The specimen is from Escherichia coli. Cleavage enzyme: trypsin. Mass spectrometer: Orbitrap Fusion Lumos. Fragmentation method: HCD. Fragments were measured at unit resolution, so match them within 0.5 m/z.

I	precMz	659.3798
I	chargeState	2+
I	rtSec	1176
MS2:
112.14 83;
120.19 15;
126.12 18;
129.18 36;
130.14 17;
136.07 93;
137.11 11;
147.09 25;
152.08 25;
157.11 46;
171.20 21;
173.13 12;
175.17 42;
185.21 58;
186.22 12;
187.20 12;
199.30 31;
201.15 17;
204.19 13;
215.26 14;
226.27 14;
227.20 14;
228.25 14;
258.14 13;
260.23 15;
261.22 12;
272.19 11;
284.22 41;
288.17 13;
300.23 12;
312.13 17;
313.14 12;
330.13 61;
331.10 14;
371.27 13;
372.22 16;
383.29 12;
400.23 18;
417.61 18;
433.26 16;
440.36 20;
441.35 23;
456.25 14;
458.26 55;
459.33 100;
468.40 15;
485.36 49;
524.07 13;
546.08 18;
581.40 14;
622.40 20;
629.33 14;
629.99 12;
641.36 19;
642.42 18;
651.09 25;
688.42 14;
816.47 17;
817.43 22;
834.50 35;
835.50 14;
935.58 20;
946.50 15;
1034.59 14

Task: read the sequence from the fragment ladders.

The precursor has m/z 659.3798 and charge 2+, which gives a neutral mass of 1316.745 Da.

Starting from water plus a proton (19.018), the y series reads from the C-terminus:
y1 147.09: +128.07 = K/Q
y2 204.19: +57.10 = G
y? 485.36: +281.17 = a gap (residues unknown)
y? 622.40: +137.04 = H
y? 834.50: +212.10 = a gap that may be D + P, or L/I + V (this step gives no order)
y? 935.58: +101.08 = T
y? 1034.59: +99.01 = V
From: last y ion; to: whole peptide (MH+); difference: 283.16 = a gap that may be P + W (this step gives no order)

b-ion ladder, read starting at the N-terminus, from a single proton (1.007):
b2 185.21: +184.20 = a gap that may be A + L/I, or P + S (this step gives no order)
b3 284.22: +99.01 = V
b4 383.29: +99.07 = V
b6 581.40: +198.11 = a gap that may be P + T, or V + V (this step gives no order)

The complement of y 834.50 lies 97.14 from b 581.40: P
The complement of y 622.40 lies 114.96 from b 581.40: D

These singly charged ions give only part of the sequence: (184.20 Da)VVTPDH(281.17 Da)G(K/Q).

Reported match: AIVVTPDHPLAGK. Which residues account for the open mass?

AI weighs 184.121, for the gap of 184.20.
PLA weighs 281.174, for the gap of 281.17.
Total: 1316.745 Da calculated, 1316.745 Da from the precursor.

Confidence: 99%
Ions assigned: 129.18 [y1-H2O+], 147.09 [y1+], 157.11 [a2+], 185.21 [b2+], 204.19 [y2+], 258.14 [y3-NH3+], 284.22 [b3+], 371.27 [y4-NH3+], 383.29 [b4+], 468.40 [y9++ or y5-NH3+], 485.36 [y5+], 581.40 [b6+], 622.40 [y6+], 817.43 [y8-NH3+], 834.50 [y8+], 835.50 [y8+ M+1], 935.58 [y9+], 1034.59 [y10+]